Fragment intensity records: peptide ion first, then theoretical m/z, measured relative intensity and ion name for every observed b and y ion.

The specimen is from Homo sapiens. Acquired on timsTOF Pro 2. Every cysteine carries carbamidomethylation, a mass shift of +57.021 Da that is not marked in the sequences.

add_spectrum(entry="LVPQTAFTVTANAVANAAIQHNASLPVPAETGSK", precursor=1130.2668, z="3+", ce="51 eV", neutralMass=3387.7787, ions=[(521.257,571,"y5+"),(610.356,516,"b6+"),(689.346,436,"y7+"),(757.424,999,"b7+"),(768.394,539,"y15++"),(824.936,674,"y16++"),(858.472,555,"b8+"),(885.468,436,"y9+"),(957.540,389,"b9+"),(998.552,333,"y10+"),(1129.625,174,"b11+"),(1130.588,602,"y23++"),(1166.106,71,"y24++"),(1216.630,690,"y25++"),(1266.164,436,"y26++"),(1390.222,817,"y28++"),(1425.741,166,"y29++"),(1588.820,341,"y32++")])

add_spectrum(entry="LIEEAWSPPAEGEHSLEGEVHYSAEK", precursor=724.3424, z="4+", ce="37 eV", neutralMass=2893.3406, ions=[(356.218,767,"b3+"),(434.225,705,"y4+"),(485.261,518,"b4+"),(556.298,392,"b5+"),(597.288,999,"y5+"),(734.347,500,"y6+"),(817.378,963,"b15++"),(836.384,473,"y15++"),(984.950,839,"y18++"),(1033.477,740,"y19++"),(1076.993,544,"y20++"),(1170.032,740,"y21++"),(1348.638,794,"y12+")])

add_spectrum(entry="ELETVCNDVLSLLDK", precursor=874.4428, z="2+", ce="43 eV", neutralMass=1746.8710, ions=[(243.134,567,"b2+"),(262.140,588,"y2+"),(372.177,765,"b3+"),(375.224,677,"y3+"),(473.224,427,"b4+"),(488.308,473,"y4+"),(572.293,213,"b5+"),(575.340,931,"y5+"),(688.424,390,"y6+"),(732.323,473,"b6+"),(787.492,999,"y7+"),(846.366,286,"b7+"),(902.519,354,"y8+"),(961.393,94,"b8+"),(1016.562,531,"y9+"),(1060.462,47,"b9+"),(1173.546,307,"b10+"),(1176.593,869,"y10+"),(1275.661,297,"y11+"),(1376.709,234,"y12+"),(1505.752,146,"y13+"),(1601.773,125,"b14+")])

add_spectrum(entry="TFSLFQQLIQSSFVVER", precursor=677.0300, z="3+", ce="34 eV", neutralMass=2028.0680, ions=[(249.123,451,"b2+"),(336.155,221,"b3+"),(403.230,274,"y3+"),(449.239,389,"b4+"),(476.248,124,"y8++"),(502.298,486,"y4+"),(532.790,632,"y9++"),(596.308,464,"b5+"),(649.367,477,"y5+"),(717.391,318,"y12++"),(724.366,217,"b6+"),(736.399,734,"y6+"),(823.431,999,"y7+"),(852.425,416,"b7+"),(890.983,407,"y15++"),(951.489,570,"y8+"),(965.509,354,"b8+"),(1064.573,283,"y9+"),(1078.593,283,"b9+"),(1177.658,44,"y10+"),(1206.652,40,"b10+"),(1305.716,203,"y11+"),(1433.775,40,"y12+")])

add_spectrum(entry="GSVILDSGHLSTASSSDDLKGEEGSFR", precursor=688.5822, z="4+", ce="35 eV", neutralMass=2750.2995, ions=[(357.213,999,"b4+"),(713.826,817,"y13++"),(781.348,643,"y7+"),(909.442,426,"y8+"),(943.442,799,"y18++")])

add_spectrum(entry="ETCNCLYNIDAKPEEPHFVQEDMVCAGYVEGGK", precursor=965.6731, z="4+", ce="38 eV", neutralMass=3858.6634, ions=[(652.330,212,"y6+"),(709.352,389,"y7+"),(780.389,530,"y8+"),(940.419,504,"y9+"),(963.430,999,"y17++"),(1039.488,637,"y10+"),(1285.555,530,"y12+")])

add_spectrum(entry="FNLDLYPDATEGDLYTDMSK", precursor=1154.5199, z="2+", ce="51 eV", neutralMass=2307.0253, ions=[(262.119,757,"b2+"),(365.185,569,"y3+"),(375.203,424,"b3+"),(480.212,605,"y4+"),(490.230,527,"b4+"),(581.260,551,"y5+"),(603.314,406,"b5+"),(744.323,303,"y6+"),(766.377,999,"b6+"),(857.407,545,"y7+"),(863.430,133,"b7+"),(972.434,442,"y8+"),(1029.456,272,"y9+"),(1049.494,406,"b9+"),(1158.498,248,"y10+"),(1259.546,345,"y11+"),(1542.663,490,"y14+")])